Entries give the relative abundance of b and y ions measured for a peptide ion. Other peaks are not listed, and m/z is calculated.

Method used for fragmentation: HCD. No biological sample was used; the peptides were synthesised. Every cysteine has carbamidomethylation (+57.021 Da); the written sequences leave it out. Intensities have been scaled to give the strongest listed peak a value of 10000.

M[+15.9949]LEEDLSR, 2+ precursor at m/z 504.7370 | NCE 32
175.119 / 900 y1
261.127 / 2100 b2
262.151 / 1100 y2
375.235 / 2700 y3
390.169 / 1300 b3
490.262 / 2100 y4
619.305 / 4700 y5
748.347 / 10000 y6
861.431 / 2100 y7

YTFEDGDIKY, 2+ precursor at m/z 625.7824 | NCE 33
182.081 / 3000 y1
265.118 / 5601 b2
310.176 / 8701 y2
423.260 / 4199 y3
493.727 / 600 y8++
541.229 / 700 b4
595.309 / 2700 y5
710.336 / 4600 y6
828.305 / 500 b7
839.378 / 4800 y7
986.447 / 10000 y8
1069.484 / 700 b9
1087.494 / 4399 y9

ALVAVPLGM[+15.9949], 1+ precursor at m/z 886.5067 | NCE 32
166.053 / 200 y1
185.128 / 400 b2
223.075 / 2000 y2
284.197 / 2500 b3
336.159 / 600 y3
355.234 / 3799 b4
433.212 / 10000 y4
454.302 / 500 b5
532.280 / 700 y5
551.355 / 200 b6

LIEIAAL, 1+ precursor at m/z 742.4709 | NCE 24
203.139 / 200 y2
227.175 / 600 b2
274.176 / 200 y3
356.218 / 3301 b3
387.260 / 1300 y4
469.302 / 3701 b4
516.303 / 1000 y5
540.339 / 7300 b5
611.376 / 10000 b6
629.387 / 100 y6

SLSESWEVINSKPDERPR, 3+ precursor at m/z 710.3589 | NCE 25
201.123 / 2300 b2
279.161 / 500 y4++
288.155 / 500 b3
385.201 / 200 y6++
417.198 / 200 b4
504.230 / 200 b5
549.786 / 400 y9++
557.315 / 300 y4
606.328 / 700 y10++
655.862 / 800 y11++
720.384 / 1801 y12++
813.423 / 2100 y13++
856.939 / 3000 y14++
921.461 / 1500 y15++
964.977 / 10000 y16++

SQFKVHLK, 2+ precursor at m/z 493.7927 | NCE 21
147.113 / 3701 y1
216.098 / 9199 b2
260.197 / 3000 y2
363.166 / 1200 b3
364.198 / 300 b6++
386.247 / 1300 y6++
397.256 / 1300 y3
420.740 / 1400 b7++
450.277 / 1200 y7++
491.261 / 700 b4
496.324 / 2200 y4
590.330 / 1000 b5
624.419 / 2600 y5
727.389 / 3101 b6
771.488 / 10000 y6
840.473 / 3701 b7

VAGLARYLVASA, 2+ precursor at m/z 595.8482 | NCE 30
171.113 / 4099 b2
177.087 / 9399 y2
228.134 / 2200 b3
248.124 / 2400 y3
347.193 / 500 y4
422.756 / 2200 b8++
472.290 / 1400 b9++
568.357 / 1200 b6
731.420 / 2200 b7
844.504 / 8599 b8
850.478 / 3601 y8
943.572 / 10000 b9
963.562 / 800 y9
1014.609 / 8101 b10
1020.584 / 4900 y10
1091.621 / 2100 y11
1101.641 / 600 b11

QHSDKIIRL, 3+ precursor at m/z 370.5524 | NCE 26
132.102 / 100 y1
201.147 / 100 y3++
257.689 / 800 y4++
266.125 / 200 b2
288.203 / 2000 y2
321.737 / 1000 y5++
379.250 / 200 y6++
401.287 / 10000 y3
422.766 / 1400 y7++
468.184 / 400 b4
489.778 / 300 b8++
491.296 / 1100 y8++
514.371 / 4399 y4
596.279 / 200 b5
642.466 / 300 y5
844.525 / 200 y7

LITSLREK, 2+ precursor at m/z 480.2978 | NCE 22
147.113 / 400 y1
227.175 / 4800 b2
276.155 / 100 y2
328.223 / 600 b3
367.214 / 3799 y6++
415.255 / 100 b4
423.756 / 1600 y7++
432.257 / 300 y3
545.341 / 400 y4
632.373 / 1400 y5
733.420 / 10000 y6
813.483 / 300 b7
846.504 / 300 y7

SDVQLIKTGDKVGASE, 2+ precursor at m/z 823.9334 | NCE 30
203.066 / 1300 b2
235.092 / 2600 y2
302.135 / 4399 b3
430.193 / 8398 b4
462.219 / 1300 y5
543.277 / 9302 b5
590.314 / 1899 y6
642.862 / 1899 b12++
656.361 / 2400 b6
673.370 / 2600 y13++
722.904 / 5098 y14++
762.363 / 3000 y8
863.411 / 5698 y9
991.505 / 10000 y10
1057.552 / 1700 b10
1104.589 / 10000 y11
1217.674 / 3799 y12
1284.716 / 1400 b12

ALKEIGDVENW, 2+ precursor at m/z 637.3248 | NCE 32
185.128 / 1801 b2
205.097 / 10000 y1
313.223 / 2200 b3
319.140 / 8398 y2
364.203 / 400 b7++
413.737 / 100 b8++
442.266 / 7798 b4
448.183 / 600 y3
535.280 / 100 b10++
547.251 / 200 y4
555.350 / 4600 b5
612.372 / 1100 b6
719.299 / 100 y6
727.398 / 3999 b7
826.467 / 2500 b8
832.384 / 100 y7
955.509 / 1801 b9
1069.552 / 1600 b10
1089.521 / 800 y9

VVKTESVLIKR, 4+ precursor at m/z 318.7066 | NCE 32
175.119 / 10000 y1
265.195 / 1100 y4++
303.214 / 5000 y2
358.245 / 800 y6++
416.298 / 7202 y3
473.290 / 800 y8++
529.382 / 8901 y4
537.338 / 800 y9++
628.450 / 2200 y5
644.361 / 500 b6
715.482 / 7598 y6
844.525 / 2300 y7
945.573 / 2900 y8